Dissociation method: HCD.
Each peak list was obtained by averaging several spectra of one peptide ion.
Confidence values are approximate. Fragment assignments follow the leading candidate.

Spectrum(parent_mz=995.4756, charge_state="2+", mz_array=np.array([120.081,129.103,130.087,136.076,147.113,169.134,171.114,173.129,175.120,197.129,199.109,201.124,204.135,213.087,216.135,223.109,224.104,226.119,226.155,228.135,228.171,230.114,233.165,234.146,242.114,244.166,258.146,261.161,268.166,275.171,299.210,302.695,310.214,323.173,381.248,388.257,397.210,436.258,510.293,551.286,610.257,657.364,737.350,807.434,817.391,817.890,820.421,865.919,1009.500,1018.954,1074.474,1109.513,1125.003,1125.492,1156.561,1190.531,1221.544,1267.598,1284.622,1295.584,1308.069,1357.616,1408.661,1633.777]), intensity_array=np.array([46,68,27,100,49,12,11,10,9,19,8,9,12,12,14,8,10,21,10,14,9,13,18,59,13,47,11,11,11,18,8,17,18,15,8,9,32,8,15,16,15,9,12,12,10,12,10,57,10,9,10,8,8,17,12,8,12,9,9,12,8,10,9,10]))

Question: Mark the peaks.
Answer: 147.113 y1+, 234.146 y2+, 397.210 y3+, 510.293 y4+, 657.364 y5+, 820.421 y6+, 1109.513 y9+, 1295.584 y11+, 1408.661 y12+, 1633.777 y14+, 817.391 y14++, 865.919 y15++, 129.103 y1-H2O+, 130.087 y1-NH3+, 216.135 y2-H2O+, 242.114 b3-H2O+, 171.114 internal TP-CO, 199.109 internal TP, 226.119 internal PQ, 233.165 internal FL-CO, 261.161 internal FL, 323.173 internal PPQ, 436.258 internal PPQL, 551.286 internal PPQLD, 120.081 imm(F), 136.076 imm(Y), 817.890 y14++ iso1

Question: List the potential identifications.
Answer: GTTPPQLDADSSYFLYSK
Confidence: near certain, 99%

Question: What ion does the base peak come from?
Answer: What appears at m/z 136.076 is imm(Y), namely the immonium ion of tyrosine.

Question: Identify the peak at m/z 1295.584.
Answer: m/z 1295.584: y11+, the last 11 residues (DADSSYFLYSK), charge 1+.